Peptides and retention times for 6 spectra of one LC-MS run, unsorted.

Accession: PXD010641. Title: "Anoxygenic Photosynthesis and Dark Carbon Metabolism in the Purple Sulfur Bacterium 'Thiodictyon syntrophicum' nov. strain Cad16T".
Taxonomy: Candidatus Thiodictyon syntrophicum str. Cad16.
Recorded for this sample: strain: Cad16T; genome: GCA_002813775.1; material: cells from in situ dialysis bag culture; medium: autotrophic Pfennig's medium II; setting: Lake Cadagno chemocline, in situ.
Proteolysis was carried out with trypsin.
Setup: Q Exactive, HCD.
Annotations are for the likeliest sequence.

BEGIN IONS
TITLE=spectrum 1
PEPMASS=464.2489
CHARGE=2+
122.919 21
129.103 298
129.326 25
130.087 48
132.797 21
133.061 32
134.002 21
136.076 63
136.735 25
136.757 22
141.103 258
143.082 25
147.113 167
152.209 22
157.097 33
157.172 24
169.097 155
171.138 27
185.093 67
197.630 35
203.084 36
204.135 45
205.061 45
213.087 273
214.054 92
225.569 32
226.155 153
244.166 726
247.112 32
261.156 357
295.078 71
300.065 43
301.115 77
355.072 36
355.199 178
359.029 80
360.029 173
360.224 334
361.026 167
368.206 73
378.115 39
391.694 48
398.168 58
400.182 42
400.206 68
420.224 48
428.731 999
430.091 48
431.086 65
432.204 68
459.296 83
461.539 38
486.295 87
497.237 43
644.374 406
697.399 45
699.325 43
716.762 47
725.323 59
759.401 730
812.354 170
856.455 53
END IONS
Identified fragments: y1 +K 147.113, y2 +G 204.135, y3 +G 261.156, y4 +V 360.224, y5 +V 459.296, y7 +GQ 644.374, y8 +D 759.401, y9 +P 856.455, y9++ 428.731, b2 +AP 169.097, y1-H2O 129.103, y1-NH3 130.087, a2 141.103, VG internal 157.097, PD-CO internal 185.093, PD internal 213.087, DGQ internal 301.115, PDGQ internal 398.168, DGQV internal 400.182, PDGQV internal 497.237
Hits:
#1 APDGQVVGGK - near certain, 99%
Elution time: 12.3 minutes

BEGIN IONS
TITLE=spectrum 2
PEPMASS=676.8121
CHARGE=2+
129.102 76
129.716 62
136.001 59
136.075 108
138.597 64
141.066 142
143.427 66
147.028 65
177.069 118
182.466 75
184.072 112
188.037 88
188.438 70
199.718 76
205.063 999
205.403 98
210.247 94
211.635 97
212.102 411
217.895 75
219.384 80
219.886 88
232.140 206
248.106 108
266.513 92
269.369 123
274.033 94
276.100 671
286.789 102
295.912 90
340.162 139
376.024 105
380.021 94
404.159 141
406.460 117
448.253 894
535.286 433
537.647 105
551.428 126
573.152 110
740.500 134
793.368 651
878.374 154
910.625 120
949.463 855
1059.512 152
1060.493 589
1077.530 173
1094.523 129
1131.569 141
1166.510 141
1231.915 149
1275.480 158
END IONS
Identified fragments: y4 448.253, y5 +S 535.286, y7 +EE 793.368, y9 +GV 949.463, y10 +Q 1077.530, b2 +M[Oxidation]G 205.063, b3 +A 276.100, b4 +Q 404.159, y1-H2O 129.102, y10-H2O 1059.512, y10-NH3 1060.493, b2-CH4SO 141.066, b3-CH4SO 212.102, b4-CH4SO 340.162, a2 177.069, a3 248.106
Hits:
#1 M[Oxidation]GAQGVEESPGFK - near certain, 99%
Elution time: 28.5 minutes

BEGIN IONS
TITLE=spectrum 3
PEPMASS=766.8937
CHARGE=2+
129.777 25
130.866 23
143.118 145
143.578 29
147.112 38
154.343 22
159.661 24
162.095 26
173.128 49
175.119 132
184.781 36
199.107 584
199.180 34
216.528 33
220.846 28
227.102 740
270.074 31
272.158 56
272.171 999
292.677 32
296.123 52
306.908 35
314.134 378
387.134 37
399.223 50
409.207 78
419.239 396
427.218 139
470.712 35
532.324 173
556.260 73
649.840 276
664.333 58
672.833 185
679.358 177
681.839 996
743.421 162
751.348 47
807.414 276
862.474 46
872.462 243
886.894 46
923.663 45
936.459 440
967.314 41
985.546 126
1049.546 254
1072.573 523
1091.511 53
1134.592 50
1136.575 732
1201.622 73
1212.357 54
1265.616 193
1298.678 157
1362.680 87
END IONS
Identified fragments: y1 +R 175.119, y2 +P 272.171, y3 +F 419.239, y4 +L 532.324, y5 +M[Oxidation] 679.358, y6 +Q 807.414, y7 +E 936.459, y8 +L 1049.546, y9 +S 1136.575, y10 +E 1265.616, y11 +P 1362.680, y11++ 681.839, y6-CH4SO 743.421, y7-CH4SO 872.462, y8-CH4SO 985.546, y9-CH4SO 1072.573, y10-CH4SO 1201.622, y11-CH4SO 1298.678, y11-CH4SO++ 649.840, y11-H2O++ 672.833, a2 143.118, PE-CO internal 199.107, PE internal 227.102, PES-H2O internal 296.123, PES internal 314.134, PESL internal 427.218, PESLE internal 556.260
Hits:
#1 VAPESLEQM[Oxidation]LFPR - near certain, 99%
Elution time: 73.3 minutes

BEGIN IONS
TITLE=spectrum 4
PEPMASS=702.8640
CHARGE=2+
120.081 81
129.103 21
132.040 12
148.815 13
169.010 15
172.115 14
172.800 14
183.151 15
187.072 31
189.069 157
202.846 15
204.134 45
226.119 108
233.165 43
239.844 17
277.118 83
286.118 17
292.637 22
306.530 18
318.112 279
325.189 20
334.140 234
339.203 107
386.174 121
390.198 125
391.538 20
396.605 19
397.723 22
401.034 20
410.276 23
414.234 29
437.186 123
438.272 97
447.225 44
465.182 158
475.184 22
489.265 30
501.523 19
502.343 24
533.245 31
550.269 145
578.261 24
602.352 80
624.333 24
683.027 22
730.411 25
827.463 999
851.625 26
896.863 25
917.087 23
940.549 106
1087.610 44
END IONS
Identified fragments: y2 +GK 204.134, y4 +GE 390.198, y5 +V 489.265, y6 +L 602.352, y7 +Q 730.411, y8 +P 827.463, y8++ 414.234, y9 +I 940.549, y10 +F 1087.610, b2 +MG 189.069, b3 +E 318.112, b4 +F 465.182, b5 +I 578.261, y1-H2O 129.103, a4 437.186, a5 550.269, GE internal 187.072, PQ internal 226.119, EF internal 277.118, GEF internal 334.140, IPQ internal 339.203, PQLV internal 438.272, GEFI internal 447.225, PQLVGE internal 624.333, immonium F 120.081
Hits:
#1 MGEFIPQLVGEGK - near certain, 99%
Elution time: 74.2 minutes

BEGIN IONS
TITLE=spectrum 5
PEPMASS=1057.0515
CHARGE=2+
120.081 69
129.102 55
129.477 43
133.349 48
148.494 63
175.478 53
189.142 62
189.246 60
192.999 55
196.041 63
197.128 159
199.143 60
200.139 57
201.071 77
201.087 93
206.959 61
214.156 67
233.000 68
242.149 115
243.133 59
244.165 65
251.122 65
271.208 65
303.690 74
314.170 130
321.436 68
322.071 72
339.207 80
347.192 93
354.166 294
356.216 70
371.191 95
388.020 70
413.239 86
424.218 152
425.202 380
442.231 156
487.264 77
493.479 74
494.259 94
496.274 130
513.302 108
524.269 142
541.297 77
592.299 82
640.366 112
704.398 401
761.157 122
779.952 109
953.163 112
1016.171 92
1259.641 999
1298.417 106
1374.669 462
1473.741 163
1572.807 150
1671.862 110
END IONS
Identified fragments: y3 +AEK 347.192, y4 +F 494.259, y6 +PL 704.398, y11 1259.641, y12 +D 1374.669, y13 +V 1473.741, y14 +V 1572.807, y15 +V 1671.862, b2 +QL 242.149, b3 +E 371.191, b4 +A 442.231, b5 +V 541.297, b6 +V 640.366, y1-H2O 129.102, b3-NH3 354.166, b4-H2O 424.218, b4-NH3 425.202, b5-NH3 524.269, a2 214.156, a5 513.302, VV internal 199.143, EA internal 201.087, LE internal 243.133, LEA internal 314.170, LEAV internal 413.239, immonium F 120.081
Hits:
#1 QLEAVVVDPASNWPLFAEK - near certain, 99%
Elution time: 92.6 minutes

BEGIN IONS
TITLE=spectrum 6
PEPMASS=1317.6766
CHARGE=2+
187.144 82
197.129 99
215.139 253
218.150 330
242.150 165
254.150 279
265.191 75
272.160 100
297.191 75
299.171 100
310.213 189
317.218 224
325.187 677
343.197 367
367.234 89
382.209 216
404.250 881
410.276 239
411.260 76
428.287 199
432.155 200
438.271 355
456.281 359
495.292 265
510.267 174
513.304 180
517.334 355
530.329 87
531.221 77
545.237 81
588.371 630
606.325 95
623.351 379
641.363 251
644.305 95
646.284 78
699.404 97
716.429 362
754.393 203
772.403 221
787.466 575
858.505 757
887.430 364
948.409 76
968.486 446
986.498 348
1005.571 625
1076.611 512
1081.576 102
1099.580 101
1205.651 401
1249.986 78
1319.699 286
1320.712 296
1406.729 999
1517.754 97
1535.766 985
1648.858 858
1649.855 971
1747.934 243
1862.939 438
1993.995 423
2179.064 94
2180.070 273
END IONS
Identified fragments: y2 +AK 218.150, y3 +V 317.218, y4 +S 404.250, y5 +L 517.334, y6 +A 588.371, y7 +Q 716.429, y8 +A 787.466, y9 +A 858.505, y10 +F 1005.571, y11 +A 1076.611, y12 +E 1205.651, y13 +N 1319.699, y14 +S 1406.729, y15 +E 1535.766, y16 +I 1648.858, y17 +V 1747.934, y18 +D 1862.939, y19 +M 1993.995, y21 +GQ 2179.064, b3 +AGL 242.150, b4 +T 343.197, b5 +L 456.281, b6 +G 513.304, b7 +Q 641.363, b8 +M 772.403, b9 +D 887.430, b10 +V 986.498, b11 +I 1099.580, y7-NH3 699.404, y15-H2O 1517.754, b4-H2O 325.187, b5-H2O 438.271, b6-H2O 495.292, b7-H2O 623.351, b8-H2O 754.393, b10-H2O 968.486, b11-H2O 1081.576, a5 428.287, LT-CO internal 187.144, LT-H2O internal 197.129, LT internal 215.139, GLT-H2O internal 254.150, GLT internal 272.160, LGQ internal 299.171, GQMD internal 432.155, y13 isotope 1320.712, y16 isotope 1649.855
Hits:
#1 AGLTLGQMDVIESNEAFAAQALSVAK - near certain, 99%
Elution time: 93.8 minutes